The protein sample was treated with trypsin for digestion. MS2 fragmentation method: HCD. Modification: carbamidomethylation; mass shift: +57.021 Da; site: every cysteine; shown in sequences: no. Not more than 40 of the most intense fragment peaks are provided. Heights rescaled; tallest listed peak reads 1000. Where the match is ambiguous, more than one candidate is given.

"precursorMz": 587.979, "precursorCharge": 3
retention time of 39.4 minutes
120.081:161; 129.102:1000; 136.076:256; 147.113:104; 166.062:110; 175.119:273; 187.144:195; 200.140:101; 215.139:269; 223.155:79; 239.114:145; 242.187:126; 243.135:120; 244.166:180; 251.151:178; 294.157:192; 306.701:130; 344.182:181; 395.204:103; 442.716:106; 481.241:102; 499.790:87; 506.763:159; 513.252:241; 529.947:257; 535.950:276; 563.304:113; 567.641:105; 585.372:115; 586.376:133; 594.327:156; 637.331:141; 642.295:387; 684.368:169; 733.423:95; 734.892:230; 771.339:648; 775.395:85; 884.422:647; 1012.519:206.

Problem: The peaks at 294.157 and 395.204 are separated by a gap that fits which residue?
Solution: It works out to 101.047, which fits threonine (T) (residue mass 101.048).

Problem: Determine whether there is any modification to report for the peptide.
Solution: Yes, it bears carbamylation on the N-terminus.

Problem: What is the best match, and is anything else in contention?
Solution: (carb)-IHTLELKLEESHNR (99%)

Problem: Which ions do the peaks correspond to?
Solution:
y1+	175.119
y4+	513.252
y5+	642.295
y6+	771.339
y7+	884.422
y7++	442.716
y8+	1012.519
y8++	506.763
y9++	563.304
y11++	684.368
y12++	734.892
y13+++	535.950
b2+	294.157
b3+	395.204
b5+	637.331
a1+	129.102
TL-CO internal	187.144
TL internal	215.139
HT internal	239.114
LK internal	242.187
LE internal	243.135
TLE internal	344.182
HTLE internal	481.241